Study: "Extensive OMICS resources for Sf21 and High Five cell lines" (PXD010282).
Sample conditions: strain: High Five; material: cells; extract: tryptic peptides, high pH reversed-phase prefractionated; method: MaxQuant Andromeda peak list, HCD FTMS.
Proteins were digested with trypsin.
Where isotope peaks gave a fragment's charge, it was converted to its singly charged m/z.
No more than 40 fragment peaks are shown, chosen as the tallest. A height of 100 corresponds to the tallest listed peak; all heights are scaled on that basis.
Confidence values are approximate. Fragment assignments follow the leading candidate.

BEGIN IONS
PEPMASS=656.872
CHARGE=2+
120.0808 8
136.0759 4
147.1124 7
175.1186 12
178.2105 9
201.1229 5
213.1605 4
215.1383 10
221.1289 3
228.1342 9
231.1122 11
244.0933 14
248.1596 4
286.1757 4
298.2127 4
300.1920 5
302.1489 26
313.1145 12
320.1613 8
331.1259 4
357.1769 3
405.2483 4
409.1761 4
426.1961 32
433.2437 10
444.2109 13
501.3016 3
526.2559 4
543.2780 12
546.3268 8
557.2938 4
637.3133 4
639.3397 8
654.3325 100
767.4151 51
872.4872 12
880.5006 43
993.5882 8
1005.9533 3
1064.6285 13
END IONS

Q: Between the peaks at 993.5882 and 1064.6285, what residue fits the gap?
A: Peak-to-peak difference 71.0403; matches alanine (A), residue mass 71.0371.

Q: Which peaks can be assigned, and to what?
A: y1 (175.1186), y6 (654.3325), y7 (767.4151), y8 (880.5006), y9 (993.5882), y10 (1064.6285), b3 (320.1613), b4 (433.2437), b5 (546.3268), y6-NH3 (637.3133), b2-H2O (231.1122), b3-H2O (302.1489), a2 (221.1289), a4 (405.2483), internal-TAL (286.1757), internal-ALL (298.2127), imm(F) (120.0808)

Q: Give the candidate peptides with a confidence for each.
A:
  FTALLLPSGTHR - almost certain, 99%

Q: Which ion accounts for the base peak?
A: m/z 654.3325 represents y6, namely the last 6 residues (PSGTHR), charge 1+.

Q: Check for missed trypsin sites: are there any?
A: Zero.

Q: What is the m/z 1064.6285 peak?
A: m/z 1064.6285 is labelled y10, which refers to the last 10 residues (ALLLPSGTHR), charge 1+.

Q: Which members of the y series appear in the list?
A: y1, y6, y7, y8, y9 and y10.